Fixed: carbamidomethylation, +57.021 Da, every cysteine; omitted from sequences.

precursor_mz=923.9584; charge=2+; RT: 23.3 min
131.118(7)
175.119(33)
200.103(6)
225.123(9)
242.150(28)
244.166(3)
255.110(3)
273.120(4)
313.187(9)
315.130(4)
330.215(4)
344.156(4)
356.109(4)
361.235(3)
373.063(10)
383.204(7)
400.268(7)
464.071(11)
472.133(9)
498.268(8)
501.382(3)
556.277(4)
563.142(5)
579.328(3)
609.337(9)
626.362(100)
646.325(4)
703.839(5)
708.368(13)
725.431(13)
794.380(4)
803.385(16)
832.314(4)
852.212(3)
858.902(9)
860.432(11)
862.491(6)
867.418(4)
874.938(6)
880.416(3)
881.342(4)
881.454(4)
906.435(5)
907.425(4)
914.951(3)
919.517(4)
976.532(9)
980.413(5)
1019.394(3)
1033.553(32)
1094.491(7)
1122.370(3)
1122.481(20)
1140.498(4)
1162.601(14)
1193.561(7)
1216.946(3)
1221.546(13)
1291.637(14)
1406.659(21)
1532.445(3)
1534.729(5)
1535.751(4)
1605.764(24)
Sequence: LQAQDEEGGGHVPERPK - 0.99
PTMs: none | Precursor mass error: +2.9 ppm | Matched intensity: 69% | Bonds covered: 14 of 16 | Observed mass: 1845.902 Da
Ion assignments: 200.103 internal QA, 225.123 b2-NH3, 242.150 b2, 244.166 y2, 313.187 b3, 315.130 internal AQD, 383.204 internal PER, 400.268 y3, 556.277 b5, 609.337 y5-NH3, 626.362 y5, 646.325 y12(2+), 703.839 y13(2+), 725.431 y6, 794.380 y15-H2O(2+), 803.385 y15(2+), 858.902 y16-NH3(2+), 862.491 y7, 867.418 y16(2+), 914.951 parent-H2O(2+), 919.517 y8, 976.532 y9, 1033.553 y10, 1094.491 a11, 1122.481 b11, 1162.601 y11, 1193.561 a12, 1221.546 b12, 1291.637 y12, 1406.659 y13, 1534.729 y14, 1605.764 y15

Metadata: The sample material stems from Homo sapiens. Conditions of this sample: clinical group: histologically normal; time: adult; material: CD4+ T cells; extract: basic reversed-phase peptide fractionation; method: basic reversed-phase fractionation, LTQ Orbitrap Elite; fraction: 05. Peptides were fragmented with HCD.